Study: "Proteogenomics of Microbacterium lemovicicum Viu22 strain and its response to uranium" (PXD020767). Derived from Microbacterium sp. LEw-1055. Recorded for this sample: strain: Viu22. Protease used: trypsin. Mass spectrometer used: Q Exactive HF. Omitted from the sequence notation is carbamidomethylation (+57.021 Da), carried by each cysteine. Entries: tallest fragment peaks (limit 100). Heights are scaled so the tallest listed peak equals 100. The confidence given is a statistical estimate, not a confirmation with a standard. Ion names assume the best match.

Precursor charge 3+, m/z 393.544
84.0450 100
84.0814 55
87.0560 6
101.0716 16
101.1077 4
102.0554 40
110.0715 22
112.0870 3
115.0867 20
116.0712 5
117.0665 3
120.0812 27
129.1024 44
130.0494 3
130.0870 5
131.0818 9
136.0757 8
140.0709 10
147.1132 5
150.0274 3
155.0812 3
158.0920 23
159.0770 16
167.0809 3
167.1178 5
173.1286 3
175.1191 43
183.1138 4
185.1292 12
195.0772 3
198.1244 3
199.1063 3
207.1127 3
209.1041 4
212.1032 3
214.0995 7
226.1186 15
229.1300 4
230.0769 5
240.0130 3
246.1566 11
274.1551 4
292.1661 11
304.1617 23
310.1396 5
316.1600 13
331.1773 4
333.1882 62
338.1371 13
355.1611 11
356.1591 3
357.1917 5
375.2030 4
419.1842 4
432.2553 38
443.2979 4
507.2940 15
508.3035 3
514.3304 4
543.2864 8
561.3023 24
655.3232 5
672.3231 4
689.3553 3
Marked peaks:
m/z 84.05: imm. E-H2O
m/z 84.08: imm. K-NH3
m/z 101.07: imm. Q
m/z 101.11: a1
m/z 102.06: imm. E
m/z 112.09: imm. R-NH3
m/z 136.08: imm. Y
m/z 158.09: y1-NH3
m/z 175.12: y1
m/z 229.13: y2-NH3
m/z 246.16: y2
m/z 274.16: b2-H2O
m/z 292.17: b2
m/z 316.16: y3-NH3
m/z 333.19: y3
m/z 355.16: PQE internal
m/z 375.20: b3-H2O
m/z 432.26: y4
m/z 543.29: y5-H2O
m/z 561.30: y5
m/z 689.36: y6
Peptide: KYTPQEVSAR
Probability correct: 0.99
PTMs: none
Calculated monoisotopic mass: 1177.6091 Da
Intensity explained: 58%
Bonds covered: 7 of 9
Observed mass: 1177.610 Da
Stretches of unproven order: K1-Y2, T3-P4